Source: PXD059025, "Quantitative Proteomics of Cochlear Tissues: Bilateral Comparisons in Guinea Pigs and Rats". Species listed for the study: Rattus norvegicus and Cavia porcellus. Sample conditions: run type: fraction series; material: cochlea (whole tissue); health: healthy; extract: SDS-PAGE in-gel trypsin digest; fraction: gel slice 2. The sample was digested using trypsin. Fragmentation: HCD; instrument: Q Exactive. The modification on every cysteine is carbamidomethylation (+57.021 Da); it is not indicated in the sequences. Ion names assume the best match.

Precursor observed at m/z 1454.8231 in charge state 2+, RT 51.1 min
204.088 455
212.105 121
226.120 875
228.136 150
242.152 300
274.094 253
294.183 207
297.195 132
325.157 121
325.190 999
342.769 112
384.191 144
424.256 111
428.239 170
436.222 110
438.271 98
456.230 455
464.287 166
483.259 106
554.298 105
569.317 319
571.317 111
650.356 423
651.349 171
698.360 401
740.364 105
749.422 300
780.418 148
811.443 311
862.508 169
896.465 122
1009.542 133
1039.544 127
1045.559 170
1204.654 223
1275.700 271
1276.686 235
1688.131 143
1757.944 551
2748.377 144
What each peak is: y2 = 294.183; y4 = 464.287; y6 = 650.356; y7 = 749.422; y8 = 862.508; y12 = 1204.654; y13 = 1275.700; y18 = 1757.944; b2 = 242.152; b4 = 438.271; int. VAG = 228.136; int. QVP = 325.190; int. PGTQ = 384.191; int. VPQV = 424.256; int. PQVM = 456.230; int. PGTQV = 483.259; int. PGTQVA = 554.298; int. PQVML = 569.317; int. PQVMLE = 698.360
Peptide: IQVPQVMLELPGTQVAGGDLLVGEGIFK, fairly high
Error: +18.4 ppm
Bonds covered: 10 of 27
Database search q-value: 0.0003
Organism: Rattus norvegicus
Precursor neutral mass: 2907.632 Da
Residues whose order the peaks leave open: I1-Q2, V3-P4, Q5-L10, P11-V15, G17-L20, G23-E24, G25-I26, F27-K28